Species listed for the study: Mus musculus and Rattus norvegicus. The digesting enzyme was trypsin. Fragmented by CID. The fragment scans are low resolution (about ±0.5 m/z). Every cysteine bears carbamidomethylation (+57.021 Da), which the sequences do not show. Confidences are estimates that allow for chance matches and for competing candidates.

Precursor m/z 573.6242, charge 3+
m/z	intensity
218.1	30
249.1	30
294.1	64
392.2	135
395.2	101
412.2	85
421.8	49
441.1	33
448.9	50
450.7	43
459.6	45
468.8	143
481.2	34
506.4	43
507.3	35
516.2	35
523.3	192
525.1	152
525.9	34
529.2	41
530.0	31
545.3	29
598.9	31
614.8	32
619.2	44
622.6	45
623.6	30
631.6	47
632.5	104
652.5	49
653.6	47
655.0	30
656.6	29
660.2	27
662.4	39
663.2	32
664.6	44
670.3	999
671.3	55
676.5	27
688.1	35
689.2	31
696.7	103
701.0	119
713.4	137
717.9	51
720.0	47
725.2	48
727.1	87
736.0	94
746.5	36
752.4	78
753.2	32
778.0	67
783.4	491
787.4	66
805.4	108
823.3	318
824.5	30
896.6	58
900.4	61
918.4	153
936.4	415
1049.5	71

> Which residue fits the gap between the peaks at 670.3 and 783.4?
Gap 113.1: leucine or isoleucine (L/I), residue mass 113.1.

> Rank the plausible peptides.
{"FTTSGEEALIFQTFK": "firm, 99%"}

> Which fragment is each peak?
y2 = 294.1, y3 = 395.2, y4 = 523.3, y5 = 670.3, y6 = 783.4, y6^2 = 392.2, y7 = 896.6, y7^2 = 448.9, y13^2 = 736.0, b2 = 249.1, b7 = 752.4, b8 = 823.3, b8^2 = 412.2, b9 = 936.4, b9^2 = 468.8, b10 = 1049.5, b10^2 = 525.1, b11^2 = 598.9, b13^2 = 713.4, y13-18^2 = 727.1, b8-18 = 805.4, b9-18 = 918.4, y5 iso1 = 671.3, b7 iso1 = 753.2, b8 iso1 = 824.5

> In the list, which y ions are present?
y2, y3, y4, y5, y6, y7 and y13.